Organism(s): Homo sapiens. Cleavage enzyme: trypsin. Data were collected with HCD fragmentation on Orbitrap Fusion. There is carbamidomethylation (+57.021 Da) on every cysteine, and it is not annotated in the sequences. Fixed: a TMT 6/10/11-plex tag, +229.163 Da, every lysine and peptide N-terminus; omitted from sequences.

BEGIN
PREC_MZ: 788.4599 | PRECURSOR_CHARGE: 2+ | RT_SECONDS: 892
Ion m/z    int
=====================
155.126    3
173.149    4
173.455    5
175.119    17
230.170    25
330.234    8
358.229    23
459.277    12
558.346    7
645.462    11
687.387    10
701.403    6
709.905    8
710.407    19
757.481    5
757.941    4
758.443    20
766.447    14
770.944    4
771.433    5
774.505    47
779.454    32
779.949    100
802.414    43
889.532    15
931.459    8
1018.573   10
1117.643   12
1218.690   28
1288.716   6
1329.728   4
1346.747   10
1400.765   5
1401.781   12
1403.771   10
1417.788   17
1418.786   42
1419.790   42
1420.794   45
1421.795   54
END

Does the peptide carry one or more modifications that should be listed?
Nope.

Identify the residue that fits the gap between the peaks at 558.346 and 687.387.
It works out to 129.041, which fits glutamate (E) (residue mass 129.043).

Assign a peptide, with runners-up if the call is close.
QTVEDEKLR
How sure: very high
Other candidates: -

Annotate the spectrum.
175.119 [y1], 230.170 [cleaved tag], 330.234 [a1], 358.229 [b1], 459.277 [b2], 558.346 [b3], 645.462 [y3], 687.387 [b4], 701.403 [b8 2+], 757.481 [y4-NH3], 774.505 [y4], 779.454 [prec-H2O 2+], 779.949 [prec-NH3 2+], 802.414 [b5], 889.532 [y5], 931.459 [b6], 1018.573 [y6], 1117.643 [y7], 1218.690 [y8], 1288.716 [b7]

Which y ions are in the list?
y1, y3, y4, y5, y6, y7 and y8.

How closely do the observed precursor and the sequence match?
Error in ppm: +1.2 (calculated m/z 788.4590).

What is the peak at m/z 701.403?
Assignment for m/z 701.403: b8 2+, i.e. the first 8 residues (QTVEDEKL), charge 2+.